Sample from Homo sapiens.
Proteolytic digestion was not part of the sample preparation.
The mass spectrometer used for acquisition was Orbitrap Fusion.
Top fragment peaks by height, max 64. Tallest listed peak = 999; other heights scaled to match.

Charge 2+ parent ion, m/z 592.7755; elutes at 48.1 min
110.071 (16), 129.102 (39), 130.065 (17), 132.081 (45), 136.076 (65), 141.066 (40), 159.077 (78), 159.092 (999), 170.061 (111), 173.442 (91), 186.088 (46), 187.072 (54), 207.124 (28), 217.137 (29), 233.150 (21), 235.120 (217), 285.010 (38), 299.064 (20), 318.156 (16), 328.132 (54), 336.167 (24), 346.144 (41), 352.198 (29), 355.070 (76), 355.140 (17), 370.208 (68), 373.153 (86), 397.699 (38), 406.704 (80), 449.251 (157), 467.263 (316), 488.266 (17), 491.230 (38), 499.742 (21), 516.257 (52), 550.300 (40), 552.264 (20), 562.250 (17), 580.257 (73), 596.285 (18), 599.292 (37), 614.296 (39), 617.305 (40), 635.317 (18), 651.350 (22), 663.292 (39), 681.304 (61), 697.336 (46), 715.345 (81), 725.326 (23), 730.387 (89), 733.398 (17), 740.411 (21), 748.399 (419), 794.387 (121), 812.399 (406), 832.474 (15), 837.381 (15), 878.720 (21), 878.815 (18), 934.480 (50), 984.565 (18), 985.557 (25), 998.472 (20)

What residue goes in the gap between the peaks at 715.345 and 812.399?
The two peaks differ by 97.054; this matches proline (P), residue mass 97.053.

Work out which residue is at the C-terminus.
The residue is leucine or isoleucine (L/I).

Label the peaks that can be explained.
mz,ion
233.15,y2 +TI
370.21,y3 +H
467.26,y4 +P
614.30,y5 +M(ox)
715.35,y6 +T
812.40,y7 +P
406.70,y7 2+
998.47,y8 +W
499.74,y8 2+
187.07,b2 +GE
373.15,b3 +W
352.20,y3-H2O
449.25,y4-H2O
550.30,y5-CH4SO
596.29,y5-H2O
651.35,y6-CH4SO
697.34,y6-H2O
748.40,y7-CH4SO
794.39,y7-H2O
397.70,y7-H2O 2+
934.48,y8-CH4SO
355.14,b3-H2O
159.08,a2
207.12,internal PH-CO
235.12,internal PH
318.16,internal PHT-H2O
328.13,internal PTM(ox)-H2O
336.17,internal PHT
346.14,internal PTM(ox)
580.26,internal PTM(ox)PH
681.30,internal PTM(ox)PHT
110.07,immonium H
159.09,immonium W

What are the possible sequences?
GEWPTM(ox)PHTI
Estimated probability: 0.99
Other possibilities: none